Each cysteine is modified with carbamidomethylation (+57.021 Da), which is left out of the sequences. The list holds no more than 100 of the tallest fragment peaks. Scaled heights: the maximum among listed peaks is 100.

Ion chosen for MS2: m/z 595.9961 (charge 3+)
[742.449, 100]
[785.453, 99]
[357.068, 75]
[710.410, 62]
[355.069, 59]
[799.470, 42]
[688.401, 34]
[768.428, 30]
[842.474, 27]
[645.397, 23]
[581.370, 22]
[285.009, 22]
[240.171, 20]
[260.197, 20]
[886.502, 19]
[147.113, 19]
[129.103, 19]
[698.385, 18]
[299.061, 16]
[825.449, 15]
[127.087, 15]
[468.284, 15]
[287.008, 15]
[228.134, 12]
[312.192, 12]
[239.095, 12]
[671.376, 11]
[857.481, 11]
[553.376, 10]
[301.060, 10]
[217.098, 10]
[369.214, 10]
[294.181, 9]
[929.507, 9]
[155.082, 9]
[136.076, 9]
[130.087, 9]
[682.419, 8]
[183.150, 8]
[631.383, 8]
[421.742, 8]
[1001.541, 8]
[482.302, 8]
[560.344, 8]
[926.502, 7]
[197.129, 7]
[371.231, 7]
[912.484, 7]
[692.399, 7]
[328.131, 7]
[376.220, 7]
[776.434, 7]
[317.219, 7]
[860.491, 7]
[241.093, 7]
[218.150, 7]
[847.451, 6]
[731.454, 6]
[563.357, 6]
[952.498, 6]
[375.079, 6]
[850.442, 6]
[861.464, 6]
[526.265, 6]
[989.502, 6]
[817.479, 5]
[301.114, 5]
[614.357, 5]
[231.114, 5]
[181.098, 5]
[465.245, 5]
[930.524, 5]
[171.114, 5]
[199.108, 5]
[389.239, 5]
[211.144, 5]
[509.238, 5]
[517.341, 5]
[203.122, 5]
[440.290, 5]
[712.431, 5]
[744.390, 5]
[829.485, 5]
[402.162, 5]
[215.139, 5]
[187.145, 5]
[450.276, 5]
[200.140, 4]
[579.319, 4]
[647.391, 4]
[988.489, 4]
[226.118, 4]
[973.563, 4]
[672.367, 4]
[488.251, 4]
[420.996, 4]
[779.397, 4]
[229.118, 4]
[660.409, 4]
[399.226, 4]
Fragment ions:
ion	m/z
y7	785.453
b7	710.410
y6	688.401
y7-NH3	768.428
y8	842.474
b6	581.370
y2	260.197
y1	147.113
y1-H2O	129.103
y8-NH3	825.449
int. PTLGV	468.284
b3	312.192
y6-NH3	671.376
b8	857.481
a6	553.376
int. PTLG	369.214
b3-H2O	294.181
y9	929.507
y1-NH3	130.087
a7	682.419
a2	183.150
y5	631.383
y8 2+	421.742
b10	1001.541
b5	482.302
y4	560.344
b9-H2O	926.502
y3-H2O	371.231
y9-NH3	912.484
b7-H2O	692.399
b6-H2O	563.357
int. PGAK(+43.01)E	526.265
y5-NH3	614.357
y9 isotope	930.524
y3	389.239
b2	211.144
a8	829.485
int. PGA	226.118
int. LGVE	399.226
Matches:
  LPTLGVEFSGPGAK(+43.01)ELK, probability 0.90
Mods: carbamylation on K14; Calculated monoisotopic mass: 1784.9673 Da

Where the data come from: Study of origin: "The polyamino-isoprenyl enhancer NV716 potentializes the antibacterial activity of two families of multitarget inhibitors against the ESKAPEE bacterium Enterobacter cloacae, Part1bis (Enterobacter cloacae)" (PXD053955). Material from Enterobacter cloacae was analysed. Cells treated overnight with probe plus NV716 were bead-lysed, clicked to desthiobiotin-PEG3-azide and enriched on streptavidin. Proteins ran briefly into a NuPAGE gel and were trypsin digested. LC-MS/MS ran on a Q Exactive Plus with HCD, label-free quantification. Sample details: strain: ATCC 23355; material: cell lysate; extract: streptavidin enrichment of click-labelled proteins. The peptides result from digestion with trypsin. Spectrometer: Q Exactive Plus. The software merged each recognised isotope cluster into one peak at charge 1.